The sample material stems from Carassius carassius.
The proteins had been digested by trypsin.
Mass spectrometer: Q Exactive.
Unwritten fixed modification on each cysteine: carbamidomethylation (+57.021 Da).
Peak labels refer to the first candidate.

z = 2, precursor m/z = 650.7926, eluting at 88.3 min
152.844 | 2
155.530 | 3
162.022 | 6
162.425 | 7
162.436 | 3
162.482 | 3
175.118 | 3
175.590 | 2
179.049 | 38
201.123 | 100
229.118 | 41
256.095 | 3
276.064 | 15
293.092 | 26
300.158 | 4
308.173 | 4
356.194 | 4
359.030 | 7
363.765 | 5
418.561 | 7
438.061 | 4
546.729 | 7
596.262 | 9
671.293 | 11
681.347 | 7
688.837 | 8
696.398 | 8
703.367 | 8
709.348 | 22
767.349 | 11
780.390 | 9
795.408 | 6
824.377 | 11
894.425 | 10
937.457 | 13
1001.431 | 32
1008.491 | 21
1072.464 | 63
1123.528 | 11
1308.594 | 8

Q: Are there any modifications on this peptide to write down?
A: No, there is none to report.

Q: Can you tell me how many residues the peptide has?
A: 12 residues in total.

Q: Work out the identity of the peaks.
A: {"179.049": "y1", "293.092": "y2", "671.293": "y6", "1001.431": "y9", "1072.464": "y10", "229.118": "b2", "300.158": "b3", "767.349": "b7", "824.377": "b8", "937.457": "b9", "1008.491": "b10", "276.064": "y2-NH3", "201.123": "a2", "308.173": "internal-IHG", "356.194": "internal-GLAN"}

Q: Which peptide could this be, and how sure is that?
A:
1. DLAGCIHGLANC (prob. 0.99)

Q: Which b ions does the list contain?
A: b2, b3, b7, b8, b9 and b10.

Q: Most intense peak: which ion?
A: m/z 201.123, ion a2, the first 2 residues (DL), charge 1+, minus CO.